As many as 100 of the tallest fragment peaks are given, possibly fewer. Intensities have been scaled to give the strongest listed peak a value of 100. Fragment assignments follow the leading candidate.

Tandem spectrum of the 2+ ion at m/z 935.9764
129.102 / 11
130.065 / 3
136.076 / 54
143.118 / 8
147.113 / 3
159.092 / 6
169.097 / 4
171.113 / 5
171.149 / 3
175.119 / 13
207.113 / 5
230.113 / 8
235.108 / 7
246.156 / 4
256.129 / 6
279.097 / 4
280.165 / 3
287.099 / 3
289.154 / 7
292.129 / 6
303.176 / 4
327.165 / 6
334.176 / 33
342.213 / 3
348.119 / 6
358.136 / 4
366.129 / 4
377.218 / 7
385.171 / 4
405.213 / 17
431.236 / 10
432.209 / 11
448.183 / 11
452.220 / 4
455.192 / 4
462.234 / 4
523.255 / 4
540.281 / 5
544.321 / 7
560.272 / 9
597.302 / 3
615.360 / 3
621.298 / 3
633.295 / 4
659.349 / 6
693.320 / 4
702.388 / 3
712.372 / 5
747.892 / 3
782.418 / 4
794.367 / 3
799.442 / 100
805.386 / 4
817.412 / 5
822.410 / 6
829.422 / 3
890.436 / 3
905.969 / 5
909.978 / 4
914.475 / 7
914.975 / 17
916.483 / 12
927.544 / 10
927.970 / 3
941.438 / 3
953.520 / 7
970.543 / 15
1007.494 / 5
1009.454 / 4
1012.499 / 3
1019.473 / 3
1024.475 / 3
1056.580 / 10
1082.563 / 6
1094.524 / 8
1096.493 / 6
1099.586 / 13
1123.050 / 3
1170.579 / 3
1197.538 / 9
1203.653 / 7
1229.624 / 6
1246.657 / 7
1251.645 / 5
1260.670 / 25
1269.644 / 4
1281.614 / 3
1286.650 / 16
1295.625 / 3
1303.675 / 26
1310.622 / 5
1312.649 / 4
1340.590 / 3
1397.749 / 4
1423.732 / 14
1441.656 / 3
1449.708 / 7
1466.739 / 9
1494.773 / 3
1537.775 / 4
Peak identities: y1 at 175.119, y2 at 303.176, y3 at 431.236, y4 at 544.321, y5 at 615.360, y6 at 702.388, y7 at 799.442, y8 at 970.543, y9 at 1099.586, y10 at 1246.657, y11 at 1303.675, y12 at 1466.739, y13 at 1537.775, b2 at 171.113, b3 at 334.176, b4 at 405.213, y7-NH3 at 782.418, y8-NH3 at 953.520, y9-NH3 at 1082.563, y10-NH3 at 1229.624, y11-NH3 at 1286.650, y12-NH3 at 1449.708, a2 at 143.118, a4 at 377.218, int(YA-CO) at 207.113, int(YA) at 235.108, int(PSA) at 256.129, int(AYG) at 292.129, int(YAYG) at 455.192, Imm-Y at 136.076
Candidate sequences:
- GIYAYGFEK[Carbamyl]PSAIQQR: probable
PTMs: carbamylation on K9 | Formula: C85H127N23O25 | Calculated mass: 1869.9373 Da | Bonds covered: 14 of 15 | Precursor neutral mass: 1869.938 Da

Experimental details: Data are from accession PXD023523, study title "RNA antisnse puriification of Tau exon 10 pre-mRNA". This sample is of Homo sapiens origin. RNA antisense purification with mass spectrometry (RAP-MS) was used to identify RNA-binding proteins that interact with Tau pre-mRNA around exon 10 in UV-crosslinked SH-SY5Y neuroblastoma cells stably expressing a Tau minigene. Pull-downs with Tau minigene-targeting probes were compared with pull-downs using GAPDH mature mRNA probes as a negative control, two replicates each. Sample conditions: strain: SH-SY5Y; material: cells; genotype: stably expressing Tau minigene; treatment: GAPDH mRNA probe pull-down (control); extract: RNA antisense purification after UV crosslinking. The peptides result from digestion with trypsin. Mass spectrometer: Q Exactive HF. Fragmentation method: HCD.